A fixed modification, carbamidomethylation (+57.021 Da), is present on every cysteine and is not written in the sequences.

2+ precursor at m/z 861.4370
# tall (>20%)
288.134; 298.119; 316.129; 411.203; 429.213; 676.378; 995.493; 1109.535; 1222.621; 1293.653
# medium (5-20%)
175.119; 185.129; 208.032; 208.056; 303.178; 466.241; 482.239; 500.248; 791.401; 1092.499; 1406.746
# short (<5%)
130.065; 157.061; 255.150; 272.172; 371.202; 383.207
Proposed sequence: EWLALNGFDPIYGAR (99%)
PTMs: none | Calculated monoisotopic mass: 1720.8573 Da | Mass error: +1.2 ppm | Bonds covered: 10 of 14
Peak identities: 175.119 y1, 185.129 internal LA, 288.134 a2, 298.119 b2-H2O, 303.178 y3, 316.129 b2, 411.203 b3-H2O, 429.213 b3, 466.241 y4, 482.239 b4-H2O, 500.248 b4, 676.378 y6, 791.401 y7, 995.493 y9, 1109.535 y10, 1222.621 y11, 1293.653 y12, 1406.746 y13

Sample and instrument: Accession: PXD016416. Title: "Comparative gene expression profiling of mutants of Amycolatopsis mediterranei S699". organism=Amycolatopsis mediterranei S699. Conditions of this sample: material: cells. Proteolytic enzyme: trypsin. The data come from Q Exactive.